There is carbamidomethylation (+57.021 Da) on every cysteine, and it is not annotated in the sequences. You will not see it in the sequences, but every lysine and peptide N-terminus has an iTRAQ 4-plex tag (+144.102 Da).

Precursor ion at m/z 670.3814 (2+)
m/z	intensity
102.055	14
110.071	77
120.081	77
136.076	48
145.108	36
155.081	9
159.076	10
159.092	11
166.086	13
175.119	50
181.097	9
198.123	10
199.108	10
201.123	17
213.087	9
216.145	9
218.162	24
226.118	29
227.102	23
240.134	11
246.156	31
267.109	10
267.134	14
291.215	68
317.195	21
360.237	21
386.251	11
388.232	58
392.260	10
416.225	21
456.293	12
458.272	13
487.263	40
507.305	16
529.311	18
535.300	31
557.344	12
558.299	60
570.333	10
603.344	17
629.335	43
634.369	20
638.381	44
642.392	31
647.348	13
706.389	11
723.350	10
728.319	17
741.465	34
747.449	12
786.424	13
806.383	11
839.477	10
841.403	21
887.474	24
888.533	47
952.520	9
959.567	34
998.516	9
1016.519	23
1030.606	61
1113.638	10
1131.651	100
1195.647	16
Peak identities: 120.08 -> Imm-F; 1030.61 -> y10-CH4SO+; 388.23 -> b3+; 175.12 -> y1+; 888.53 -> y8-CH4SO+; 638.38 -> precursor-CH4SO++; 145.11 -> intact tag; 741.47 -> y7-CH4SO+; 959.57 -> y9-CH4SO+; 642.39 -> y6-CH4SO+; 535.30 -> b4+; 246.16 -> b1+; 218.16 -> a1+; 360.24 -> a3+; 317.20 -> b2+; 634.37 -> b5+; 529.31 -> y5-CH4SO+; 507.31 -> a4+; 458.27 -> y4-CH4SO+; 747.45 -> b6+; 706.39 -> y6+; 952.52 -> y8+
Proposed peptide: TAAFVLAM[Oxidation]LSR
Probability: 0.99
Molecular formula: C57[13C]3H102N15[15N]O16S
Share of listed intensity explained: 43%
Bond coverage: 7 of 10
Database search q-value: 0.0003
Measured neutral mass: 1338.748 Da

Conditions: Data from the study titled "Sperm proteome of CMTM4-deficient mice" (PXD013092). Species of origin: Mus musculus. Protease for the digest: trypsin. Instrument for these spectra: Q Exactive.